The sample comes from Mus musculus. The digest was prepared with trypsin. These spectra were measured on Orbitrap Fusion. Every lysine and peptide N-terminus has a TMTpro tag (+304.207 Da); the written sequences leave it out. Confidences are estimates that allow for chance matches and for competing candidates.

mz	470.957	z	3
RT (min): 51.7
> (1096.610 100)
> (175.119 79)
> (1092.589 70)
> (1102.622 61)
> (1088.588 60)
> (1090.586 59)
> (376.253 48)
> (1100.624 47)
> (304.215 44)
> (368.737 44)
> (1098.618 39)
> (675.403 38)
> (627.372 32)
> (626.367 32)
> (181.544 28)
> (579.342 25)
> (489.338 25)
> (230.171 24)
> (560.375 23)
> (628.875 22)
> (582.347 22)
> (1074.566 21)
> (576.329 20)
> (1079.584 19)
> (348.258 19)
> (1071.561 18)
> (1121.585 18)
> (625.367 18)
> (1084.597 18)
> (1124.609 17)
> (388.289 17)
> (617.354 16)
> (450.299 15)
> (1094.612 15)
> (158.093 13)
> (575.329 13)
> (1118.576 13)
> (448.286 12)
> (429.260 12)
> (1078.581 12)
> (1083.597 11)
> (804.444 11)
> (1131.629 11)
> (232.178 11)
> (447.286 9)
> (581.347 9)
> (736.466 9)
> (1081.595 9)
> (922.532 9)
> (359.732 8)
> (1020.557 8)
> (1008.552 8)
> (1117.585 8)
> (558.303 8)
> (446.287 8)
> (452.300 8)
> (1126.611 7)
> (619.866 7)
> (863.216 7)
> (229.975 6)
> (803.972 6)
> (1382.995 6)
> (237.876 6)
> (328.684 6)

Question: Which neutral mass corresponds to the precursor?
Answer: From (m/z − 1.00728) × 3 we get 1409.849 Da.

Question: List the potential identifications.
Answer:
#1 ALADEKR (prob. 0.98)

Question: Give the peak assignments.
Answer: {"y1": 175.119, "b1": 376.253, "y2++": 304.215, "y3++": 368.737, "b4": 675.403, "b2": 489.338, "b3": 560.375, "a1": 348.258, "y1-NH3": 158.093, "b5": 804.444, "y3": 736.466, "y5": 922.532, "y3-H2O++": 359.732}

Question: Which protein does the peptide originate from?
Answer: Ubiquitin-like protein 4A (Ubl4a, P21126), residues 49 to 55 (other genes whose proteins hold it: 2).

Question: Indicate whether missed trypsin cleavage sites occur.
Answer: 1 (after K6).